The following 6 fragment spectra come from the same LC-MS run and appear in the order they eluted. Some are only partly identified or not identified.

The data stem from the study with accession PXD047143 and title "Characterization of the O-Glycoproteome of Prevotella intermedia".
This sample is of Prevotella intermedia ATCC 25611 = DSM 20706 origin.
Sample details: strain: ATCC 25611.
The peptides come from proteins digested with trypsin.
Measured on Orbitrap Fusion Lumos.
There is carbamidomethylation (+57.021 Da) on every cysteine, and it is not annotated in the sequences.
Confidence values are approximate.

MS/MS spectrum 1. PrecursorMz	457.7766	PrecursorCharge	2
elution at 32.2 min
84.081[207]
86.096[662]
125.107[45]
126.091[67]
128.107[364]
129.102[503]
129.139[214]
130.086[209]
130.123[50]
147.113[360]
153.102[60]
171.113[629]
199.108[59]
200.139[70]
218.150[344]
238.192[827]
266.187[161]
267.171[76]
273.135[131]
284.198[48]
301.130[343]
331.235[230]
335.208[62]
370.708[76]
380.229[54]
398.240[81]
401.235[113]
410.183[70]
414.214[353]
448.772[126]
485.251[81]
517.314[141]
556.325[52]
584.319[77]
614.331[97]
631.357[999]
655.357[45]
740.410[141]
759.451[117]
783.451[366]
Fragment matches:
mz,ion
631.357,y5+
86.096,imm L/I
129.102,y1-H2O+
128.107,a1+
147.113,y1+
414.214,internal-NWL
218.150,y2+
301.130,internal-NW
331.235,y3+
130.086,y1-NH3+
84.081,imm K-NH3
266.187,b2-H2O+
517.314,y4+
273.135,internal-NW-CO
448.772,precursor-H2O++
759.451,y6+
614.331,y5-NH3+
398.240,b3+
485.251,internal-NWLA
584.319,b4+
267.171,b2-NH3+
200.139,y2-H2O+
380.229,y6++
556.325,a4+
284.198,b2+
Proposed peptide: (+42.01)-IKNWLAK
Match probability: 90%
Cleavages seen: 6 of 6

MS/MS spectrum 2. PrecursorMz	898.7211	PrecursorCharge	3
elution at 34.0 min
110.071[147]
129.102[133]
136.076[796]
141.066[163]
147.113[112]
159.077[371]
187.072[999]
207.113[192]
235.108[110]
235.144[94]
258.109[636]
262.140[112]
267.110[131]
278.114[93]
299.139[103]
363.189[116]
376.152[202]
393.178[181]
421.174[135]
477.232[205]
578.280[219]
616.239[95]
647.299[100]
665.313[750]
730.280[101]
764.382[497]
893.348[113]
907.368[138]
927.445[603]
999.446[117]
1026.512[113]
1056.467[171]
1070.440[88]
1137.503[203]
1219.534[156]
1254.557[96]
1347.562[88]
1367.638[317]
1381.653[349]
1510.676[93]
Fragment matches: nothing assigned
Proposed peptide: none found

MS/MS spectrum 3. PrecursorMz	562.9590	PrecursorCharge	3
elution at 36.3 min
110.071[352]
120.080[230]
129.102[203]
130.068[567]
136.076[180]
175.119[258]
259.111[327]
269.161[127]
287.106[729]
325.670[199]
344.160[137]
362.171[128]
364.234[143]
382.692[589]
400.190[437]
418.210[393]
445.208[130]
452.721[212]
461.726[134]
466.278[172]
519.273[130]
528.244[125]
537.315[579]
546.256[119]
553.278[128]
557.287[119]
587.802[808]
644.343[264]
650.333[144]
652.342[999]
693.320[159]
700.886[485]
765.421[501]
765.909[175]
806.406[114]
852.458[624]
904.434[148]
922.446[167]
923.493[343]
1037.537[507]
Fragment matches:
mz,ion
652.342,y5+
587.802,y10++
287.106,b2+
852.458,y7+
382.692,b6++
537.315,y4+
130.068,a1+
1037.537,y9+
765.421,y6+
700.886,y12++
400.190,b3+
418.210,b7++
110.071,imm H
923.493,y8+
259.111,a2+
644.343,y11++
175.119,y1+
452.721,b8-H2O++
325.670,b5++
136.076,imm Y
466.278,y3+
922.446,b8+
904.434,b8-H2O+
650.333,b5+
364.234,internal-LLH
461.726,b8++
519.273,y9++
269.161,y4++
557.287,precursor-NH3+++
Proposed peptide: (+26.02)-MELLHNASIDAYKR
Match probability: 65%
Alternative assignments: none of these (prob. 35%)

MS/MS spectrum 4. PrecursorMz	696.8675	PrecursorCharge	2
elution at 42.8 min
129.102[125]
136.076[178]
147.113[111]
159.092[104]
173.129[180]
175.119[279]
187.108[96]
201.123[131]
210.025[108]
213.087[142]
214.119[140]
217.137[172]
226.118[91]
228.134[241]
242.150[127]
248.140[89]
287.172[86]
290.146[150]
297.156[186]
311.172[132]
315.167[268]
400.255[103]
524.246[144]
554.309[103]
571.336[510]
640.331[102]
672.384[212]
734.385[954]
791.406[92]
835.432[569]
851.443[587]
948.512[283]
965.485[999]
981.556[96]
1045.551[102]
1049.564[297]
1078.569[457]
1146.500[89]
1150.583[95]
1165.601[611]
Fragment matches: nothing assigned
Proposed peptide: unassigned

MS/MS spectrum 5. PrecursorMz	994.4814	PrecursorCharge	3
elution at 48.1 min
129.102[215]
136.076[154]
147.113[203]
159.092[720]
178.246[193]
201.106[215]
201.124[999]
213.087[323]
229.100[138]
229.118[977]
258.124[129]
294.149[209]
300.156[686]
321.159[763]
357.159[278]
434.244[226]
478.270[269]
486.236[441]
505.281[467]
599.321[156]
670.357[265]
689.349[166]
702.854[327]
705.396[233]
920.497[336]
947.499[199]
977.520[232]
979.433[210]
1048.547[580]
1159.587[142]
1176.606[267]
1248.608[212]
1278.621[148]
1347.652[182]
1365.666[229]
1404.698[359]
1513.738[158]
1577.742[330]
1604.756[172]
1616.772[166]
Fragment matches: nothing assigned
Proposed peptide: no peptide assigned

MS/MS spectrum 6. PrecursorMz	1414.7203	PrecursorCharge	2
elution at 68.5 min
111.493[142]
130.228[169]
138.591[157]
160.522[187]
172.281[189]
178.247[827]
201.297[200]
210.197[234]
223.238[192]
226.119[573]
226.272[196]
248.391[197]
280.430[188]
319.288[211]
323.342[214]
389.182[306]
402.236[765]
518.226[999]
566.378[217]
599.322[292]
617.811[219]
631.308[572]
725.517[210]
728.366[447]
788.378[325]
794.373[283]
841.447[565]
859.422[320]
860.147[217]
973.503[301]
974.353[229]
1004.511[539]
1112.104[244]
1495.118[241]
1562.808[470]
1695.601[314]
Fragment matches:
mz,ion
518.226,internal-PQYE
402.236,y4+
631.308,internal-PQYEL
841.447,b7+
1004.511,b8+
1562.808,y14+
728.366,b6+
788.378,y7+
859.422,y8+
389.182,internal-PQY
599.322,b5+
794.373,internal-PQYELY
Proposed peptide: (+26.02)-LAPQYELYYVTNLYVIAEEQPASK
Match probability: 40%
Alternative assignments: none of these (prob. 60%)